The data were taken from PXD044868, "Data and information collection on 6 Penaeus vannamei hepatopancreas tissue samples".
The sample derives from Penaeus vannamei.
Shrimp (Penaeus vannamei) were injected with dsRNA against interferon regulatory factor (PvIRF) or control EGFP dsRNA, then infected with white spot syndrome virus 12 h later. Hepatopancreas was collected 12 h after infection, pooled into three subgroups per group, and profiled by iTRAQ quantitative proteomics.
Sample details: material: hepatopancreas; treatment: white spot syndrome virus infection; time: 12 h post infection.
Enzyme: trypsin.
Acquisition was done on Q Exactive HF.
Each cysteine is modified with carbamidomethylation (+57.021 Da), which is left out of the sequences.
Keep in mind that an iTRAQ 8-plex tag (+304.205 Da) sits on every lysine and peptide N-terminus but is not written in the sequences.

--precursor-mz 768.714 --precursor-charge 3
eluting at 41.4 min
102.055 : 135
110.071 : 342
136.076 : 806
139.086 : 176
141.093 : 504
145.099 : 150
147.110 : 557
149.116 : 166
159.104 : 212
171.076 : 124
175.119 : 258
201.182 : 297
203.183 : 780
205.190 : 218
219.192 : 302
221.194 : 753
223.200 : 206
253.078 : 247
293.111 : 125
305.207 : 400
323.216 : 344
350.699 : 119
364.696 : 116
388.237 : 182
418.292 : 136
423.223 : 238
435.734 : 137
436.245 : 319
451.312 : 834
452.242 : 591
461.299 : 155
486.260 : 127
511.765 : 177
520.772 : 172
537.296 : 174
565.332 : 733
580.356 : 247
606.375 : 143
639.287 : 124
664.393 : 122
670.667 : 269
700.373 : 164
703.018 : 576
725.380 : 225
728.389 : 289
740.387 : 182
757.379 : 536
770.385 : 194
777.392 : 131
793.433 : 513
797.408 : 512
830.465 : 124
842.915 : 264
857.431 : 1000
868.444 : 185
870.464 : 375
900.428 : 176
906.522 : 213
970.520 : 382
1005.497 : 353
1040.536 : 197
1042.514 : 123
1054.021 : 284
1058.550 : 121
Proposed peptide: MTYGITSFGSSAGCEK
Certainty: 0.99
Monoisotopic mass: 2303.1387 Da | Bonds covered: 11 of 15 | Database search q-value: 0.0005 | Observed mass: 2303.120 Da | Specificity: one end was not made by the enzyme | Order not fixed by the main ion series: Y3-G4, T6-S7, F8-G9
Assigned peaks:
102.055 : 135 imm. E
110.071 : 342 none
136.076 : 806 imm. Y
139.086 : 176 none
141.093 : 504 none
145.099 : 150 none
147.110 : 557 none
149.116 : 166 none
159.104 : 212 none
171.076 : 124 none
175.119 : 258 none
201.182 : 297 none
203.183 : 780 none
205.190 : 218 none
219.192 : 302 none
221.194 : 753 none
223.200 : 206 none
253.078 : 247 none
293.111 : 125 none
305.207 : 400 none
323.216 : 344 none
350.699 : 119 none
364.696 : 116 none
388.237 : 182 none
418.292 : 136 none
423.223 : 238 none
435.734 : 137 none
436.245 : 319 b1
451.312 : 834 y1
452.242 : 591 none
461.299 : 155 none
486.260 : 127 none
511.765 : 177 none
520.772 : 172 none
537.296 : 174 b2
565.332 : 733 none
580.356 : 247 y2
606.375 : 143 none
639.287 : 124 none
664.393 : 122 none
670.667 : 269 none
700.373 : 164 none
703.018 : 576 none
725.380 : 225 none
728.389 : 289 none
740.387 : 182 y3
757.379 : 536 b4
770.385 : 194 none
777.392 : 131 none
793.433 : 513 none
797.408 : 512 y4
830.465 : 124 none
842.915 : 264 none
857.431 : 1000 none
868.444 : 185 y5
870.464 : 375 b5
900.428 : 176 none
906.522 : 213 none
970.520 : 382 none
1005.497 : 353 none
1040.536 : 197 b7-H2O
1042.514 : 123 y7
1054.021 : 284 none
1058.550 : 121 b7